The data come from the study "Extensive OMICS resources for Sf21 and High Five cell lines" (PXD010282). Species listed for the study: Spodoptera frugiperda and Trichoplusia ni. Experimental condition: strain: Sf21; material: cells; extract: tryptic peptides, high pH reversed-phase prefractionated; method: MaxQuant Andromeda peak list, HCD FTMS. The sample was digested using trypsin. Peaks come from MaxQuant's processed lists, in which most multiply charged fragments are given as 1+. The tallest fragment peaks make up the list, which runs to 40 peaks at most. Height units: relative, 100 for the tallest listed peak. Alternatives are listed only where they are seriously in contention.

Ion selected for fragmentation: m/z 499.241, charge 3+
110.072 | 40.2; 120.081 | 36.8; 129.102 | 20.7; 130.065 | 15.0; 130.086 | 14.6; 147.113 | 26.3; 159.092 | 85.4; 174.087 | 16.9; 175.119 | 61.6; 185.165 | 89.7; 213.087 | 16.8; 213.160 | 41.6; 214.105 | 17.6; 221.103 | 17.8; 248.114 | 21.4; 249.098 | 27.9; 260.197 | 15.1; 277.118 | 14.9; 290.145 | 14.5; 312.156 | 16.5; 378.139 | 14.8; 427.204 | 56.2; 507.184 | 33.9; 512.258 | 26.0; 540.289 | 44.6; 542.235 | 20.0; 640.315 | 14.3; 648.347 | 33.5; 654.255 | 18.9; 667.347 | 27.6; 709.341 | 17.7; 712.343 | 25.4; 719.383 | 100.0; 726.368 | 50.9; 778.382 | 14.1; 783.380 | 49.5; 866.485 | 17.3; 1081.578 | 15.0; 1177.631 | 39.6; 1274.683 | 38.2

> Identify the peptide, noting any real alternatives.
{"QHEEFVWLHDR": "99%"}

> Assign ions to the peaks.
110.072 [imm. H], 120.081 [imm. F], 159.092 [imm. W], 175.119 [y1], 214.105 [y3^2], 248.114 [b2-H2O], 249.098 [b2-NH3], 277.118 [int. EF], 290.145 [y2], 378.139 [b3-NH3], 427.204 [y3], 507.184 [b4-NH3], 540.289 [y4], 654.255 [b5-NH3], 709.341 [y5-NH3], 726.368 [y5]